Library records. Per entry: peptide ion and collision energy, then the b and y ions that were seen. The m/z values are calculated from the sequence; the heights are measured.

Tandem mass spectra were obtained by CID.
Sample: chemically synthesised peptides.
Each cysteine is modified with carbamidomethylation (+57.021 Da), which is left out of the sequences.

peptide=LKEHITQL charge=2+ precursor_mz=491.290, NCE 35
-----
242.186;210 b2
260.160;90 y2
361.208;270 y3
370.701;60 y6++
371.229;60 b3
425.743;999 b7++
434.748;270 y7++
474.292;240 y4
508.288;150 b4
611.351;70 y5
621.372;370 b5
722.420;260 b6
740.394;180 y6
850.478;90 b7
868.489;50 y7
-----

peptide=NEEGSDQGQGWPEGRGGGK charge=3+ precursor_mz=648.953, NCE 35
-----
244.093;110 b2
373.135;80 b3
379.201;160 y8++
430.157;20 b4
472.241;20 y9++
500.752;40 y10++
531.300;10 y6
593.292;80 y12++
632.216;80 b6
657.321;60 y13++
714.834;100 y14++
757.395;50 y8
758.350;130 y15++
786.861;639 y16++
842.851;190 b16++
851.382;999 y17++
1188.455;10 b11
-----

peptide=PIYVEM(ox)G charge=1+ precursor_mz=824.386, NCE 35
-----
352.117;160 y3
374.207;519 b3
451.186;210 y4
473.276;519 b4
602.318;999 b5
614.249;669 y5
727.333;30 y6
749.354;679 b6
-----

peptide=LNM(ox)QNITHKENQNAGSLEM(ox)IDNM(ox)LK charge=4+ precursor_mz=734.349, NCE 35
-----
228.134;10 b2
260.197;30 y2
261.141;20 y4++
366.190;10 b9+++
375.170;60 b3
407.232;50 y3
447.219;20 b11+++
448.714;290 y7++
503.228;40 b4
513.236;140 y8++
521.275;190 y4
527.919;20 b13+++
548.782;10 b9++
551.599;30 b14+++
569.778;90 y9++
599.616;90 b16+++
613.294;80 y10++
617.271;50 b5
636.302;999 y5
637.311;569 b17+++
641.805;30 y11++
656.312;40 y17+++
670.325;120 b11++
677.323;70 y12++
680.325;649 b18+++
701.998;180 y18+++
749.386;539 y6
767.032;300 b20+++
773.375;60 y20+++
791.376;70 b13++
798.374;20 y14++
805.374;270 b21+++
811.390;30 y21+++
826.894;90 b14++
831.403;80 b7
843.388;170 b22+++
855.405;90 b15++
892.400;599 b23+++
896.422;509 y7
898.921;420 b16++
903.088;90 y23+++
919.917;10 y16++
930.095;699 b24+++
941.102;70 y24+++
955.463;769 b17++
968.462;30 b8
983.964;20 y17++
1019.984;719 b18++
1025.464;180 y8
1052.494;20 y18++
1093.502;549 b19++
1096.557;20 b9
1138.548;20 y9
1150.044;10 b20++
1207.557;20 b21++
1225.580;20 y10
1264.579;10 b22++
1282.602;20 y11
1338.097;20 b23++
-----

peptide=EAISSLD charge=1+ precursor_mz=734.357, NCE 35
-----
247.129;50 y2
314.171;50 b3
334.161;30 y3
401.203;110 b4
421.193;270 y4
488.235;330 b5
534.277;200 y5
601.319;999 b6
605.314;10 y6
-----

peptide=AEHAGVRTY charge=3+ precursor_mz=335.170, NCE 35
-----
169.577;10 b3++
182.081;120 y1
201.087;40 b2
205.095;20 b4++
220.119;10 y3++
233.606;30 b5++
269.653;140 y4++
283.129;160 y2
298.164;30 y5++
338.146;20 b3
361.191;300 b7++
402.212;440 y7++
409.183;20 b4
411.714;390 b8++
439.230;390 y3
466.733;999 y8++
538.298;110 y4
595.320;100 y5
666.357;50 y6
-----

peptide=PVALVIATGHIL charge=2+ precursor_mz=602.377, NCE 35
-----
197.128;90 b2
245.186;50 y2
268.166;140 b3
306.179;10 y6++
381.250;220 b4
382.245;60 y3
412.255;190 y8++
439.266;210 y4
468.797;30 y9++
480.318;999 b5
504.316;30 y10++
536.829;330 b11++
540.314;340 y5
553.850;90 y11++
593.402;789 b6
611.351;240 y6
664.439;300 b7
724.435;529 y7
765.487;150 b8
822.508;40 b9
823.504;330 y8
936.588;120 y9
959.567;280 b10
1007.625;280 y10
1072.651;30 b11
-----

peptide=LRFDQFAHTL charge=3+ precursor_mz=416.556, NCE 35
-----
185.608;30 y3++
209.134;40 b3++
221.126;10 y4++
233.150;40 y2
266.648;260 b4++
270.192;200 b2
294.661;430 y5++
330.677;909 b5++
358.690;150 y6++
370.208;130 y3
404.211;460 b6++
439.730;50 b7++
441.246;999 y4
489.738;100 y8++
508.259;50 b8++
532.288;200 b4
558.783;80 b9++
567.788;60 y9++
588.314;979 y5
660.346;350 b5
716.373;20 y6
-----

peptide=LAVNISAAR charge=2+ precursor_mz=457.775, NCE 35
-----
175.119;30 y1
185.128;310 b2
246.156;60 y2
284.197;140 b3
317.193;180 y3
365.714;460 y7++
398.240;160 b4
401.233;20 y8++
404.225;999 y4
511.324;280 b5
517.309;280 y5
598.356;50 b6
631.352;659 y6
669.393;20 b7
730.421;629 y7
740.430;20 b8
801.458;60 y8
-----

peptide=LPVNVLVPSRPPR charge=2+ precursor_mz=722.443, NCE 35
-----
211.144;48 b2
272.172;48 y2
310.213;97 b3
355.209;64 y6++
369.224;354 y3
404.743;48 y7++
424.255;145 b4
461.285;97 y8++
510.819;32 y9++
523.324;419 b5
525.326;113 y4
538.335;113 b10++
567.841;129 y10++
586.861;48 b11++
612.358;97 y5
617.375;129 y11++
635.388;113 b12++
636.408;274 b6
665.901;435 y12++
709.410;999 y6
735.476;129 b7
808.479;274 y7
832.529;48 b8
919.561;32 b9
921.563;419 y8
1020.631;113 y9
1075.662;403 b10
1134.674;97 y10
1233.743;32 y11
1269.768;113 b12
-----

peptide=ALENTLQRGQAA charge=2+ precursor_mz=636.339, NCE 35
-----
185.128;10 b2
289.151;10 y3
314.171;20 b3
346.172;40 y4
428.214;20 b4
463.756;50 b8++
479.757;10 y9++
492.267;50 b9++
502.273;180 y5
529.262;60 b5
544.278;120 y10++
556.296;579 b10++
591.815;999 b11++
600.820;60 y11++
630.332;30 y6
642.346;20 b6
743.416;80 y7
770.404;70 b7
844.464;40 y8
926.505;150 b8
958.506;70 y9
983.527;50 b9
1087.549;20 y10
1111.585;80 b10
-----